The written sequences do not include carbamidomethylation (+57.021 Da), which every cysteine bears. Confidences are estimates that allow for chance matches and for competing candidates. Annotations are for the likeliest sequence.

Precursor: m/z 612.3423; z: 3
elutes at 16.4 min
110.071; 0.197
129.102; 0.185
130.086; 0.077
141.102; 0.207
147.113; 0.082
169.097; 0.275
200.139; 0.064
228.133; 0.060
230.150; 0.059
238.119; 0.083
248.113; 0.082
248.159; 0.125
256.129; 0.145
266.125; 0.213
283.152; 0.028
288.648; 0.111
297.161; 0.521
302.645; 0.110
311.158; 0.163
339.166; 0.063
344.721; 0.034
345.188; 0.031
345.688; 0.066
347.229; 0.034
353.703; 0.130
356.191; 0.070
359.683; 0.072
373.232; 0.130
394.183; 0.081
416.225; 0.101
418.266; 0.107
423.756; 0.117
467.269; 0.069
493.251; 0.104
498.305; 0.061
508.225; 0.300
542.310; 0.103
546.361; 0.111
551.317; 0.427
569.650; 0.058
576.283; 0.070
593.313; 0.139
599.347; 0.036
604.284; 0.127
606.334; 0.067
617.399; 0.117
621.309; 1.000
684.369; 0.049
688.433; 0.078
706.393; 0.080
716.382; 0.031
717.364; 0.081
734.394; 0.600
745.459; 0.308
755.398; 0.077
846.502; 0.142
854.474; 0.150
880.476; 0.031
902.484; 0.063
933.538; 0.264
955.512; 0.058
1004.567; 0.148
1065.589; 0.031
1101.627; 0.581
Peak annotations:
ion	m/z
imm. H	110.071
y1-18	129.102
y1-17	130.086
PA-28 internal	141.102
y1	147.113
PA internal	169.097
AK internal	200.139
NI internal	228.133
y2-18	230.150
PAS-18 internal	238.119
b3-18	248.113
y2	248.159
PAS internal	256.129
b3	266.125
b6-17(2+)	302.645
b6(2+)	311.158
y7(2+)	344.721
y3	347.229
QNI internal	356.191
y8(2+)	373.232
b4	394.183
b8(2+)	416.225
y4	418.266
y9(2+)	423.756
y10(2+)	467.269
HQNI internal	493.251
b5	508.225
y12-18(2+)	542.310
y5	546.361
y12(2+)	551.317
a6	593.313
y13-17(2+)	599.347
b6-17	604.284
precursor-18(3+)	606.334
y6	617.399
b6	621.309
y7	688.433
b7-18	716.382
b7-17	717.364
b7	734.394
y8	745.459
y9	846.502
b9	902.484
y10	933.538
y11	1004.567
y12	1101.627
Assignment: GAHQNIIPASTGAAKAVTK, probability 99%
PTMs: none; Molecular formula: C79H135N25O25; Theoretical neutral mass: 1834.0061 Da; Intensity explained: 82%; Neutral mass: 1834.005 Da

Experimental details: Taxonomy: Homo sapiens. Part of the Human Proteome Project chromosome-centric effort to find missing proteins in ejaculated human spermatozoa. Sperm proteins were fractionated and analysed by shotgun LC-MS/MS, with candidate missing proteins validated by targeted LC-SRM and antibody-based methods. The sample: material: ejaculated spermatozoa. Cleavage enzyme: trypsin. The fragmentation method was HCD.